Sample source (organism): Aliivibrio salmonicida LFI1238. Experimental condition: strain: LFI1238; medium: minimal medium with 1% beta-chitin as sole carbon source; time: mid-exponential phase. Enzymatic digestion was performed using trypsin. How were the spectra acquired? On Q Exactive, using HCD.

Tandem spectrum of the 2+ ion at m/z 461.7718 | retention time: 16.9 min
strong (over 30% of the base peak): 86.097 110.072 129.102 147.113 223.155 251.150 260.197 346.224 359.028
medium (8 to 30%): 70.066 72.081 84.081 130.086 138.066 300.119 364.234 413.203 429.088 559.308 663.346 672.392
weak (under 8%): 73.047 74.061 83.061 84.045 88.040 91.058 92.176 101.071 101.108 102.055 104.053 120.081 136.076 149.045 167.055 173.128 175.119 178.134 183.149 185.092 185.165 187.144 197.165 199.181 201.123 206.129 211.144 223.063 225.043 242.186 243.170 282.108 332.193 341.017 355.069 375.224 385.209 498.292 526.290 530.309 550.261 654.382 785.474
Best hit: HILPSDIK
Estimated confidence: confident
Modifications: none
Molecular formula: C42H71N11O12
Monoisotopic mass: 921.5284 Da
Precursor error: +0.7 ppm
Explained intensity: 82%
Cleavages seen: 6 of 7
Protein's organism: Aliivibrio salmonicida
Order not fixed by the main ion series: P4-S5
Peak labels: 110.072 -> Imm-H | 223.155 -> a2+ | 147.113 -> y1+ | 86.097 -> Imm-L/I | 129.102 -> y1-H2O+ | 251.150 -> b2+ | 260.197 -> y2+ | 346.224 -> b3-H2O+ | 130.086 -> y1-NH3+ | 84.081 -> Imm-K-NH3 | 364.234 -> b3+ | 413.203 -> internal LPSD | 300.119 -> internal PSD | 70.066 -> Imm-P | 672.392 -> y6+ | 559.308 -> y5+ | 663.346 -> b6+ | 242.186 -> y2-H2O+ | 88.040 -> Imm-D | 183.149 -> internal LP-CO | 101.108 -> Imm-K | 785.474 -> y7+ | 282.108 -> internal PSD-H2O | 375.224 -> y3+ | 654.382 -> y6-H2O+ | 211.144 -> internal LP | 185.092 -> internal PS | 530.309 -> b5-H2O+ | 243.170 -> y2-NH3+